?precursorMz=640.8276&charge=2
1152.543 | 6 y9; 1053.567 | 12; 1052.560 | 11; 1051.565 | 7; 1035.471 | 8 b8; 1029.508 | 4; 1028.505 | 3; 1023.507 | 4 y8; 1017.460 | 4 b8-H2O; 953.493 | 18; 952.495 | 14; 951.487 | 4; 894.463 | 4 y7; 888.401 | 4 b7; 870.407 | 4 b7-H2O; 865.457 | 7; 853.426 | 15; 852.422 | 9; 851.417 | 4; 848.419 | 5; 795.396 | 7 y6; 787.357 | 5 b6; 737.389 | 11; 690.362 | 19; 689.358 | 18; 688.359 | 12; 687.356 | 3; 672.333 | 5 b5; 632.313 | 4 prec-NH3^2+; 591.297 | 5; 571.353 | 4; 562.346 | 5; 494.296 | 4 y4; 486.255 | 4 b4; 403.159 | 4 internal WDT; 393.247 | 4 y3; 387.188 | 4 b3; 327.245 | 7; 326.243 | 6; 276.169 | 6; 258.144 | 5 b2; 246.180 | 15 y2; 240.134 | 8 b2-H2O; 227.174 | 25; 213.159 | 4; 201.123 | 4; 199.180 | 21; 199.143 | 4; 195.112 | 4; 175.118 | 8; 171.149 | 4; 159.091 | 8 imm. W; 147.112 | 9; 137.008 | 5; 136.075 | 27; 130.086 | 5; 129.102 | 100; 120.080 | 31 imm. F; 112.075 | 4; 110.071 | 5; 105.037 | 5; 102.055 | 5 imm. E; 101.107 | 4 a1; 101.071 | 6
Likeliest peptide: KEEVWDTFKV
Confidence: very high
Modifications: none | Formula: C60H89N13O18 | Mass error: -3.3 ppm | Intensity explained: 25% | Backbone bonds with an ion: 8 of 9 | Measured neutral mass: 1279.641 Da | Order not fixed by the main ion series: K9-V10

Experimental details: The study's record names Macaca mulatta and Rattus norvegicus. Conditions of this sample: material: dorsolateral prefrontal cortex; time: 19.5 years of age; age group: aged, low tau phosphorylation; extract: heat-stable fraction, total lysate (unenriched). The protease here was trypsin. Mass spectrometer: Q Exactive.